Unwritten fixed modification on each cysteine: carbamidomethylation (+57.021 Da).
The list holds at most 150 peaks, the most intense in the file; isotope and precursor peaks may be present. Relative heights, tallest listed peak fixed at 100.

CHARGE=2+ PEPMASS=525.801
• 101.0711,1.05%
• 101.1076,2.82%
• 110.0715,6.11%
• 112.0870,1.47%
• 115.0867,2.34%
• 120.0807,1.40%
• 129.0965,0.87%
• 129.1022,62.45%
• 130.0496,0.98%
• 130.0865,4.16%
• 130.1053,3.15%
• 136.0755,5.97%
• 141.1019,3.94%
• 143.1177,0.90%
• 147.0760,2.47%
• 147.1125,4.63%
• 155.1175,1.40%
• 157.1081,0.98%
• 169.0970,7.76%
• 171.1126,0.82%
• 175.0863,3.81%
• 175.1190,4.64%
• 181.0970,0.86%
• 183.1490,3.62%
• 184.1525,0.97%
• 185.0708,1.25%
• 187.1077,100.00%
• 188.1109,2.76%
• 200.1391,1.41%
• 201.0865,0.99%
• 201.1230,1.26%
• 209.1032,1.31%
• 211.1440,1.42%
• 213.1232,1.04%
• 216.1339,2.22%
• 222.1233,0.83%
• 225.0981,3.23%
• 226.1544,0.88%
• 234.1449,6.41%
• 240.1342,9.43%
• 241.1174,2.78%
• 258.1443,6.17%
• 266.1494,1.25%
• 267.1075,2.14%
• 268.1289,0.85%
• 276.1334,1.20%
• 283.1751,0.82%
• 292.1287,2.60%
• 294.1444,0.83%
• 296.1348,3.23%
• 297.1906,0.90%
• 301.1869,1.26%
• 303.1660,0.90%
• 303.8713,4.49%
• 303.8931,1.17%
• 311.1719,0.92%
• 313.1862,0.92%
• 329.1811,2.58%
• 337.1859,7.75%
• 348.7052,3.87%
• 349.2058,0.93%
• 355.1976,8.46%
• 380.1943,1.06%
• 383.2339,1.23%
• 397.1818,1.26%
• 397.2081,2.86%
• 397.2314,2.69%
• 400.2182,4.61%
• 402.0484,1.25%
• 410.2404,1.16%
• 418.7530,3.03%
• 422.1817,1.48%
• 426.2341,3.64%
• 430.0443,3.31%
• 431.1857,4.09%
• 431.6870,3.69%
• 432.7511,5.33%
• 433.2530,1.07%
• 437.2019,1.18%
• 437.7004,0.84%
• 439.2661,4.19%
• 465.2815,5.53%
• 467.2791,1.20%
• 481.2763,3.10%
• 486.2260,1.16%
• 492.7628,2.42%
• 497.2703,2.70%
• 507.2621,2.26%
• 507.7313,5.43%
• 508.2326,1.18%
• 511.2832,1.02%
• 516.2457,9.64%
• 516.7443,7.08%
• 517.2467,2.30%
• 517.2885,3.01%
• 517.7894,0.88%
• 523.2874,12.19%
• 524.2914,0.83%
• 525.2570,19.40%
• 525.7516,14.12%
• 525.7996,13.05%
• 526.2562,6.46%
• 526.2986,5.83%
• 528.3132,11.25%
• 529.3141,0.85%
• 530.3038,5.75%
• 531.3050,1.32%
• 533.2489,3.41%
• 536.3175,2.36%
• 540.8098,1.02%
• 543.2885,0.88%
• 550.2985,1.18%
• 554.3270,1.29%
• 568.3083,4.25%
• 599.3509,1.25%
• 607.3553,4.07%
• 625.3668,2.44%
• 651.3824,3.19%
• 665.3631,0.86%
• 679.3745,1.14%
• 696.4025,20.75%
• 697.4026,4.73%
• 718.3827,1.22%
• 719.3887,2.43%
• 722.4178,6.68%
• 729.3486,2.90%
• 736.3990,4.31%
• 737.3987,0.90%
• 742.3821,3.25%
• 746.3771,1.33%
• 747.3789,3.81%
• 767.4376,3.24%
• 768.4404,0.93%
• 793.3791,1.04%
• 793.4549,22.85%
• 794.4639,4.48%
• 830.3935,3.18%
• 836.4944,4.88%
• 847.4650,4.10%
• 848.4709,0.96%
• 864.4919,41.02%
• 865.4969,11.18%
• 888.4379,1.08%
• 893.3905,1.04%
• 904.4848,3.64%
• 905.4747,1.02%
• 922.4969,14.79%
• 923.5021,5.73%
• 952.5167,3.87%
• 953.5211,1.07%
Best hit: KEAAKPAPAPA - 99%
Modified residues: none; Formula: C47H79N13O14; Calculated monoisotopic mass: 1049.5869 Da; Explained intensity: 54%; Precursor neutral mass: 1049.587 Da; Stretches of unproven order: none
Interpreted peaks: 101.1076 is a(1); 169.0970 is y(2)-H2O; 187.1077 is y(2); 188.1109 is y(2)+i; 200.1391 is AK internal; 201.0865 is EA internal; 226.1544 is KP internal; 240.1342 is b(2)-H2O; 241.1174 is b(2)-NH3; 258.1443 is b(2); 266.1494 is PAP internal; 297.1906 is AKP internal; 301.1869 is a(3); 311.1719 is b(3)-H2O; 313.1862 is b(6)(2+); 329.1811 is b(3); 337.1859 is y(4)-H2O; 348.7052 is b(7)(2+); 349.2058 is b(7)(2+)+i; 355.1976 is y(4); 397.2314 is b(8)(2+); 400.2182 is b(4); 426.2341 is y(5); 432.7511 is b(9)(2+); 433.2530 is b(9)(2+)+i; 481.2763 is b(10)(2+); 511.2832 is b(5)-NH3; 517.2885 is prec-NH3(2+); 517.7894 is prec-NH3(2+)+i; 523.2874 is y(6); 524.2914 is y(6)+i; 525.7996 is prec(2+); 526.2986 is prec(2+)+i; 528.3132 is b(5); 529.3141 is b(5)+i; 607.3553 is b(6)-H2O; 625.3668 is b(6); 651.3824 is y(7); 679.3745 is b(7)-NH3; 696.4025 is b(7); 697.4026 is b(7)+i; 722.4178 is y(8); 793.4549 is b(8); 794.4639 is b(8)+i; 836.4944 is a(9); 847.4650 is b(9)-NH3; 848.4709 is b(9)-NH3+i; 864.4919 is b(9); 865.4969 is b(9)+i; 904.4848 is y(10)-H2O; 905.4747 is y(10)-NH3; 922.4969 is y(10); 923.5021 is y(10)+i

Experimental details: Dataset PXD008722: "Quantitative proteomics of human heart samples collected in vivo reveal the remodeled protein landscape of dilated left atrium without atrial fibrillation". The sample is from Homo sapiens. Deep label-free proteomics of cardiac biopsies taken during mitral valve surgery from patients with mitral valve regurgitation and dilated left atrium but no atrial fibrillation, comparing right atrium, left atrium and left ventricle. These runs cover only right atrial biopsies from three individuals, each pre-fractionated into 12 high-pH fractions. Digestion was done with trypsin. Spectra were acquired by HCD fragmentation; the instrument was Q Exactive.